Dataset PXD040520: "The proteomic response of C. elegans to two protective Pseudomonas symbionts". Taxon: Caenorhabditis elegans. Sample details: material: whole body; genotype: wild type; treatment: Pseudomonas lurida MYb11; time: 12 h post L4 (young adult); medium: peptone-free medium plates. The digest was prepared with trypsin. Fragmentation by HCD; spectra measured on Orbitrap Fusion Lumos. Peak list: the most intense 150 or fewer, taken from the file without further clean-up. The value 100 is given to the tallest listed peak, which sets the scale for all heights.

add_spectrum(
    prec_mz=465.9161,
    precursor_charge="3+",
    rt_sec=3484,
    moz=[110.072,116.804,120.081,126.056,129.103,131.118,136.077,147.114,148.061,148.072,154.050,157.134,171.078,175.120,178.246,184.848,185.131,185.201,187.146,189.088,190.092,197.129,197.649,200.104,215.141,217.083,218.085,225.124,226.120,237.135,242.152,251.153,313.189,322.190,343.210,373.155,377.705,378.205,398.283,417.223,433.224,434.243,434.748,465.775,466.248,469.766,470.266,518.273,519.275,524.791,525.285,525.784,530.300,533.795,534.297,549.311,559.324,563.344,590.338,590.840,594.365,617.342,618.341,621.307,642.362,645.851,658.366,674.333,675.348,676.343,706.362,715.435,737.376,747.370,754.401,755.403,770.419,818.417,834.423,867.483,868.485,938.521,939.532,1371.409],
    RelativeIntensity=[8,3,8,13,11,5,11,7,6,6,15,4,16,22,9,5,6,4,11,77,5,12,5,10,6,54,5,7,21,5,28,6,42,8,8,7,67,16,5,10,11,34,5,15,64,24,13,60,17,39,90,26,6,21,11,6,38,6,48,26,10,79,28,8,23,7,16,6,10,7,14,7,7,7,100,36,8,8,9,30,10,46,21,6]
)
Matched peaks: y1 +R (175.120) | y3 +NQ (417.223) | y4 +T (518.273) | y5 +V (617.342) | y6 +H (754.401) | y6^2+ (377.705) | y7 +I (867.483) | y7^2+ (434.243) | y8 +A (938.521) | y8^2+ (469.766) | y9^2+ +Q (533.795) | y10^2+ +I (590.338) | b2 +SE (217.083) | y6-NH3 (737.376) | y9-H2O^2+ (524.791) | y9-NH3^2+ (525.285) | y11-H2O^2+ (645.851) | a2 (189.088) | int AI-CO (157.134) | int AI (185.131) | int QA (200.104) | int HV (237.135) | int IQ (242.152) | int IH (251.153) | int IQA (313.189) | int AIH (322.190) | Imm-H (110.072) | a2 iso1 (190.092) | b2 iso1 (218.085) | y6^2+ iso1 (378.205) | y7^2+ iso1 (434.748) | y8^2+ iso1 (470.266) | y4 iso1 (519.275) | y9-NH3^2+ iso1 (525.784) | y9^2+ iso1 (534.297) | y10^2+ iso1 (590.840) | y5 iso1 (618.341) | y6 iso1 (755.403) | y7 iso1 (868.485) | y8 iso1 (939.532)
Interpretation: SEIQAIHVTNQR
Confidence: firm
Mods: none
Molecular formula: C58H98N20O20
Theoretical neutral mass: 1394.7266 Da
Error: -0.1 ppm
Explained intensity: 70%
Bonds covered: 9 of 11
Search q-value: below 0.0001
Species: Caenorhabditis elegans
Measured neutral mass: 1394.726 Da
Residues whose order the peaks leave open: S1-E2, N10-Q11